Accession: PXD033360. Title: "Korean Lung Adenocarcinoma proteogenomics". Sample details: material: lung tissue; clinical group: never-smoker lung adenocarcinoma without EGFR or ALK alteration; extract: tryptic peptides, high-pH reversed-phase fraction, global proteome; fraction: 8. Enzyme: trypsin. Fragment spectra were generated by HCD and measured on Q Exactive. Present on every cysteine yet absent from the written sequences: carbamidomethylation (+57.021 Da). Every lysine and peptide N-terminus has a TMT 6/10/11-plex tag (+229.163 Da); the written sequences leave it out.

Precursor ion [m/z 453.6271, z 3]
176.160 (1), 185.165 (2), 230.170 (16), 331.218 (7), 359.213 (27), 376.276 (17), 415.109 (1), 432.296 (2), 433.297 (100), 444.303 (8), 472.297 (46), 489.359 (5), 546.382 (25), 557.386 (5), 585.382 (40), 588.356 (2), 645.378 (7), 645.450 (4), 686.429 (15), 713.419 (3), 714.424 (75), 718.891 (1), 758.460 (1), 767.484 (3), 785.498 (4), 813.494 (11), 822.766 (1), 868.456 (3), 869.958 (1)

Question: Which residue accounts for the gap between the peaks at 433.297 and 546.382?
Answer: It works out to 113.085, which fits leucine or isoleucine (L/I) (residue mass 113.084).

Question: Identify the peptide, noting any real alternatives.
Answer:
#1 ELLEVIGK: 99%

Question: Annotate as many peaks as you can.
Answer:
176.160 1 ?
185.165 2 ?
230.170 16 whole tag
331.218 7 a1
359.213 27 b1
376.276 17 y1
415.109 1 ?
432.296 2 ?
433.297 100 y2
444.303 8 a2
472.297 46 b2
489.359 5 ?
546.382 25 y3
557.386 5 a3
585.382 40 b3
588.356 2 ?
645.378 7 ?
645.450 4 y4
686.429 15 a4
713.419 3 ?
714.424 75 b4
718.891 1 ?
758.460 1 ?
767.484 3 ?
785.498 4 a5
813.494 11 b5
822.766 1 ?
868.456 3 ?
869.958 1 ?

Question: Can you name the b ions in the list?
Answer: b1, b2, b3, b4 and b5.

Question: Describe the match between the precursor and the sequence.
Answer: m/z calculated: 453.6268. Resulting error: +0.6 ppm.